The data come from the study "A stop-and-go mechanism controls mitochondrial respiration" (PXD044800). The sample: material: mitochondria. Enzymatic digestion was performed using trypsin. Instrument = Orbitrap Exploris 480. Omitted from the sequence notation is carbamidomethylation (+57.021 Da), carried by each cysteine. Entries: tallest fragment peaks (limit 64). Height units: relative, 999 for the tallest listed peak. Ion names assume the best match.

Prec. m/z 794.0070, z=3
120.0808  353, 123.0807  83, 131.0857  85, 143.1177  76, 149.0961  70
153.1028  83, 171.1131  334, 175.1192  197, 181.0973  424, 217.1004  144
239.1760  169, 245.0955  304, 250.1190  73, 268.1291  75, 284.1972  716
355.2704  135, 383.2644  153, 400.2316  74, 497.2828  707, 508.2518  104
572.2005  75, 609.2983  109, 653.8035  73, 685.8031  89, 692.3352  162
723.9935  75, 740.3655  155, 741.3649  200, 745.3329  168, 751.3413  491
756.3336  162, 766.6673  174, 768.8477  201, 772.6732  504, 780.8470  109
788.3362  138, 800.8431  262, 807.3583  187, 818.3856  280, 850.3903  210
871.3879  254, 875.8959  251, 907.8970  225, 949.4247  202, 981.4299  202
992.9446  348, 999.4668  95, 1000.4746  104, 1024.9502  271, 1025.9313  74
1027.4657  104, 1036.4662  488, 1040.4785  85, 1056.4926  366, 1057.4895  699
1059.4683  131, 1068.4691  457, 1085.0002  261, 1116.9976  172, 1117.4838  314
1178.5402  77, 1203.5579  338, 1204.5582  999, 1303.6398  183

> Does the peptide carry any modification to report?
Yes, it has oxidation on M1 and oxidation on M15.

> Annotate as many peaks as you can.
immonium F	120.0808
y(1)	175.1192
y(3)^2+	181.0973
a(2)	217.1004
b(2)	245.0955
b(3)-CH4SO	268.1291
y(4)	508.2518
y(5)	609.2983
y(11)-CH4SO^2+	653.8035
y(11)^2+	685.8031
y(6)-CH4SO	692.3352
y(6)	756.3336
y(13)-CH4SO^2+	768.8477
p-CH4SO^3+	772.6732
p-NH3^3+	788.3362
y(13)^2+	800.8431
y(7)-CH4SO	807.3583
y(14)-CH4SO^2+	818.3856
y(14)^2+	850.3903
y(15)-CH4SO^2+	875.8959
y(15)^2+	907.8970
y(16)^2+	981.4299
y(17)-CH4SO^2+	992.9446
y(17)^2+	1024.9502
y(18)-CH4SO^2+	1036.4662
y(18)-H2O^2+	1059.4683
y(18)^2+	1068.4691
y(19)^2+	1116.9976

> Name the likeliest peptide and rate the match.
- M[+15.9949]PSSFDVTERDLDDM[+15.9949]TFGER (99%)

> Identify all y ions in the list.
y1, y3, y4, y5, y6, y11, y13, y14, y15, y16, y17, y18 and y19.